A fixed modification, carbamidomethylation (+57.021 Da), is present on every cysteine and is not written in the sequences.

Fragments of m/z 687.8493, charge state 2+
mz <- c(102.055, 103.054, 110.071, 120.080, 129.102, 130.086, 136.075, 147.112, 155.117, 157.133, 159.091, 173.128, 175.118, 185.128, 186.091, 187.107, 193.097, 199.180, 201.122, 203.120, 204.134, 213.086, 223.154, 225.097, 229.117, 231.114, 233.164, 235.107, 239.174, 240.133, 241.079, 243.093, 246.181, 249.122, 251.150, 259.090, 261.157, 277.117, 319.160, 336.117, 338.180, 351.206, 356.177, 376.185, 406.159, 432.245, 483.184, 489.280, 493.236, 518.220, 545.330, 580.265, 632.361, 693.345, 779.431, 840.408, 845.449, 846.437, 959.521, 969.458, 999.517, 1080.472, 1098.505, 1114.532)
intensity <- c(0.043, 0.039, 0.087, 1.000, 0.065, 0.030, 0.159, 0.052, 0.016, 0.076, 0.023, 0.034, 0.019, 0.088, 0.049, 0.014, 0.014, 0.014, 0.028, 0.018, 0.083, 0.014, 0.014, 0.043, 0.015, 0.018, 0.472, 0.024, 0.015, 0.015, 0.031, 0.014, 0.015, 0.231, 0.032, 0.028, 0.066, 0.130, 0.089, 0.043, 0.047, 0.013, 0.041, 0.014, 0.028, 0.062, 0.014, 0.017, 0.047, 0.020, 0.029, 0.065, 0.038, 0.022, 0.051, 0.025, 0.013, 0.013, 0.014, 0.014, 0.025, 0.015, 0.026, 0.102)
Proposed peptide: FIN[Deamidated]GYFSLLDGK (99%)
PTMs: deamidation on N3
Monoisotopic mass: 1373.6867 Da
Backbone bonds with an ion: 9 of 11
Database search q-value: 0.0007
Measured neutral mass: 1373.684 Da
What each peak is: y1 (147.112) | y2 (204.134) | y3 (319.160) | y4 (432.245) | y5 (545.330) | y6 (632.361) | y7 (779.431) | y9 (999.517) | y10 (1114.532) | b2 (261.157) | b3 (376.185) | y1-H2O (129.102) | y1-NH3 (130.086) | y2-NH3 (187.107) | a2 (233.164) | SL-CO internal (173.128) | SL internal (201.122) | IN[Deamidated] internal (229.117) | FS internal (235.107) | N[Deamidated]GY internal (336.117) | N[Deamidated]GYF internal (483.184) | Imm-F (120.080) | Imm-Y (136.075)

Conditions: Digestion enzyme: trypsin. Acquired on Q Exactive. These are deconvoluted peaks, so an ion of higher charge, the precursor included, can appear at its 1+ m/z.